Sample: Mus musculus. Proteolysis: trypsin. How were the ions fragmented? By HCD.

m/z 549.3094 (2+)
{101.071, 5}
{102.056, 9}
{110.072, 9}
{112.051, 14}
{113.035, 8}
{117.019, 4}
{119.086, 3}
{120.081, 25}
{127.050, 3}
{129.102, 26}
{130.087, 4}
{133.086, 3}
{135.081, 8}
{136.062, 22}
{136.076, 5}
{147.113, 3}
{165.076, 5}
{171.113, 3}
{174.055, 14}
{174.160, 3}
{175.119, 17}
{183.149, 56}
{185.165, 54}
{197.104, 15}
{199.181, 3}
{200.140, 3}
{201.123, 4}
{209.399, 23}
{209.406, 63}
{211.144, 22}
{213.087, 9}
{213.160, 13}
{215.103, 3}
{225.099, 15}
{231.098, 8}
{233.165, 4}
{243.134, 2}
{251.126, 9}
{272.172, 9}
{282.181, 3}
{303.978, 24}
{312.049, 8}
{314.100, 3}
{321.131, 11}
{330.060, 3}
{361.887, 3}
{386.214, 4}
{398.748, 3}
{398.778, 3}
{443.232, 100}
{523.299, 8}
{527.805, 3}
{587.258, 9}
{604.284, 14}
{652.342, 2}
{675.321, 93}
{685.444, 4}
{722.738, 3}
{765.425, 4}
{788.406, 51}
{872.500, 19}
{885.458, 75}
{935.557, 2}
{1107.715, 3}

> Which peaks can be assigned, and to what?
mz,ion
175.12,y1
272.17,y2
386.21,y3
604.28,y4
675.32,y5
788.41,y6
885.46,y7
443.23,y7++
213.16,b2
587.26,y4-NH3
185.17,a2
183.15,PL-CO internal
211.14,PL internal
282.18,PLA internal

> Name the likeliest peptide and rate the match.
* IVPLAW[Dioxidation]NPR | 90%

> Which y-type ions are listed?
y1, y2, y3, y4, y5, y6 and y7.

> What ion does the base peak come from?
The annotation at m/z 443.232 is y7++, which stands for the last 7 residues (PLAWNPR), charge 2+.

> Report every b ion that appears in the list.
b2.